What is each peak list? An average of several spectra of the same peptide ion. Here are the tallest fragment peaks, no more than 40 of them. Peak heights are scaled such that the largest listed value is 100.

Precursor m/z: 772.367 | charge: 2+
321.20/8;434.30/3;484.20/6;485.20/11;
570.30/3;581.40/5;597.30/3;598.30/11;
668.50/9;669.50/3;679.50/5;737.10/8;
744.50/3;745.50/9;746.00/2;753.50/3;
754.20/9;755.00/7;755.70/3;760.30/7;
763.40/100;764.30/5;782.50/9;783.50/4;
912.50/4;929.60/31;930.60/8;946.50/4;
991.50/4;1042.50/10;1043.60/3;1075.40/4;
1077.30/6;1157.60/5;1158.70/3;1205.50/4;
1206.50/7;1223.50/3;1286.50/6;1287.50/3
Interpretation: QEEDLFNSFISSK
Certainty: confident, 99%
Calculated monoisotopic mass: 1542.7202 Da | Matched intensity: 80% | Bond coverage: 9 of 12 | From protein: Probable methionine--tRNA ligase, cytoplasmic (rar1, Q9UUF2) | Location: 72-84 | Stretches of unproven order: Q1-E2, S11-K13
Peaks accounted for:
321.20,y3
434.30,y4
484.20,b4-H2O
485.20,b4-NH3
581.40,y5
597.30,b5-H2O
598.30,b5-NH3
668.50,y6
669.50,y6 isotope
744.50,b6-H2O
745.50,b6-NH3
763.40,precursor-H2O++
782.50,y7
783.50,y7 isotope
912.50,y8-NH3
929.60,y8
930.60,y8 isotope
946.50,b8-NH3
1042.50,y9
1043.60,y9 isotope
1157.60,y10
1158.70,y10 isotope
1205.50,b10-H2O
1206.50,b10-NH3
1223.50,b10
1286.50,y11
1287.50,y11 isotope

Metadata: The sample was prepared from Schizosaccharomyces pombe. Fragmentation | CID. The fragment scans are low resolution (about ±0.5 m/z).